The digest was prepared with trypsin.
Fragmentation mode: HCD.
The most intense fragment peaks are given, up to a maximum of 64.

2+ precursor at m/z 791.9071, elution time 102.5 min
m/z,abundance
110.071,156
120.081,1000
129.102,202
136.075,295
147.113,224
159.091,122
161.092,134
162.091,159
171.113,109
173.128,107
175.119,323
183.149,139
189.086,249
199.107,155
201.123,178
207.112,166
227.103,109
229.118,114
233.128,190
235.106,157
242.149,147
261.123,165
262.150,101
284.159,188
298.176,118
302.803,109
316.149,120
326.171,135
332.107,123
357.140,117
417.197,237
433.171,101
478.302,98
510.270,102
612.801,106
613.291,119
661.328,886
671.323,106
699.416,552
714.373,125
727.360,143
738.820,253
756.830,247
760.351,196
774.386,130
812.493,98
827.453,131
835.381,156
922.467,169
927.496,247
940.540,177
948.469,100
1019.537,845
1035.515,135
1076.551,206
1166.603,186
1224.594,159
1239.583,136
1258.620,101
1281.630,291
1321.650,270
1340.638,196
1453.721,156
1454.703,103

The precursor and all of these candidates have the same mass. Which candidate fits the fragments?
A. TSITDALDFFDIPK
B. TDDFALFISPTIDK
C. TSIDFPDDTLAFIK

C (TSIDFPDDTLAFIK).

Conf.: 99%
Ion assignments: y1+ = 147.113, y4+ = 478.302, y9+ = 1019.537, y9++ = 510.270, y10+ = 1166.603, y11+ = 1281.630, b2+ = 189.086, b4+ = 417.197, y1-H2O+ = 129.102, b3-H2O+ = 284.159, a2+ = 161.092, internal SID = 316.149, internal DDT = 332.107, immonium F = 120.081
Likely interfering peptide: FSSDELQILTYQLC(+57.02)HTYVR [z=3] - y1+ = 175.119, b2+ = 235.106, y6+ = 835.381, y7+ = 948.469, y9+ = 1239.583, y10+ = 1340.638, y11+ = 1453.721